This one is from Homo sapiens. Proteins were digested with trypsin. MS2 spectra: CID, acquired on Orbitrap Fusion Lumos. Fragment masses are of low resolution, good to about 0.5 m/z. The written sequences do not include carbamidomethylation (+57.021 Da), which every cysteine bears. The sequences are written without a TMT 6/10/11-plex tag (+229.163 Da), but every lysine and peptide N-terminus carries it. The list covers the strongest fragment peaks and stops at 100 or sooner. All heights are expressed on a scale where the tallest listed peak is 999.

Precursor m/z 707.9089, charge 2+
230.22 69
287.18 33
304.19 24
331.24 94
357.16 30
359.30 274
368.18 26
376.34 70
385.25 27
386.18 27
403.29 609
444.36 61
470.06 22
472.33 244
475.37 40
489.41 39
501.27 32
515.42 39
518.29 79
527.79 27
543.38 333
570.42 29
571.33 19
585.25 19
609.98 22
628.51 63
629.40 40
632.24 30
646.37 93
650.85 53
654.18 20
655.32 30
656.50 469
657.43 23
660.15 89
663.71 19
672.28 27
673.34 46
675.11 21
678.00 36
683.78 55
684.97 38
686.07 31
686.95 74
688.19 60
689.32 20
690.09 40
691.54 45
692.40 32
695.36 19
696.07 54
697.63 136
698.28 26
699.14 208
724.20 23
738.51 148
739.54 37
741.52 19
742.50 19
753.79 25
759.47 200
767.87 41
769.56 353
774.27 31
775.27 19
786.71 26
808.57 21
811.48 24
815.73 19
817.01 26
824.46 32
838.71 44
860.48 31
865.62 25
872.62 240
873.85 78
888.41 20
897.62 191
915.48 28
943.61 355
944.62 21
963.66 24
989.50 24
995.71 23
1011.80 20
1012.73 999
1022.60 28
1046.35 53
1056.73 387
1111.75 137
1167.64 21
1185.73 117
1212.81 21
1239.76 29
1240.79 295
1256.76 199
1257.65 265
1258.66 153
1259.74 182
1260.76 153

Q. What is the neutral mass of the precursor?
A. Applying (m/z − 1.00728) × 2 yields 1413.803 Da.

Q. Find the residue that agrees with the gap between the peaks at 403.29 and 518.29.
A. The separation is 115.00, consistent with aspartate (D) at residue mass 115.03.

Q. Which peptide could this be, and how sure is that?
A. ELALLQDVER
P(correct): 99%
Alternatives: none in contention

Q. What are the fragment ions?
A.
y2+	304.19
y3+	403.29
y4+	518.29
y5+	646.37
y6+	759.47
y7+	872.62
y8+	943.61
y9+	1056.73
b1+	359.30
b2+	472.33
b3+	543.38
b4+	656.50
b5+	769.56
b6+	897.62
b7+	1012.73
b8+	1111.75
b9+	1240.79
y2-NH3+	287.18
y3-H2O+	385.25
y4-NH3+	501.27
b7-NH3+	995.71
a1+	331.24
a2+	444.36
a3+	515.42
a9+	1212.81
parent-H2O++	699.14
b4+ isotope	657.43
y8+ isotope	944.62

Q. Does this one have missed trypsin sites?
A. The peptide contains none.

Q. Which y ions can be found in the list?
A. y2, y3, y4, y5, y6, y7, y8 and y9.

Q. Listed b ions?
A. b1, b2, b3, b4, b5, b6, b7, b8 and b9.

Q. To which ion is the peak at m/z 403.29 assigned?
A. m/z 403.29 is y3+: the last 3 residues (VER), charge 1+.